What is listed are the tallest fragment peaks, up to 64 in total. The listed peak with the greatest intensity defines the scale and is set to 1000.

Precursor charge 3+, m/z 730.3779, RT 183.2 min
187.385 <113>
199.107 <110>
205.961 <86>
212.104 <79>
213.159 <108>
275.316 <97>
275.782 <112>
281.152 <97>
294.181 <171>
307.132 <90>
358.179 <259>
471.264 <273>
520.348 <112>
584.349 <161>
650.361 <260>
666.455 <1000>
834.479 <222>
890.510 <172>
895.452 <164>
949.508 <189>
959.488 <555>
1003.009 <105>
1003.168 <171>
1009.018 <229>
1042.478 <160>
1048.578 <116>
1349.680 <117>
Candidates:
* TAVGATEYQVVVDAIFGTGIR and a sodium ion in place of a proton (+21.982 Da), position not fixed by the fragments (prob. 40%)
* another sequence or form (prob. 60%)
Marked peaks: 650.361 is y6+ | 834.479 is y8+ | 895.452 is y16++ | 949.508 is y9+ | 959.488 is y18++ | 1009.018 is y19++ | 1042.478 is b10+ | 1048.578 is y10+

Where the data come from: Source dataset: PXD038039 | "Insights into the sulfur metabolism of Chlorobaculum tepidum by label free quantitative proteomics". The sample analysed here came from Chlorobaculum tepidum TLS. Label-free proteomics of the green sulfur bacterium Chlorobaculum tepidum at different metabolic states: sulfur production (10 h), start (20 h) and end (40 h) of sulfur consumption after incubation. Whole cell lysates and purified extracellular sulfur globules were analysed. The sample: material: whole cell lysate; time: 40 hours post incubation. Proteins were digested with trypsin. Precursor fragmentation: HCD.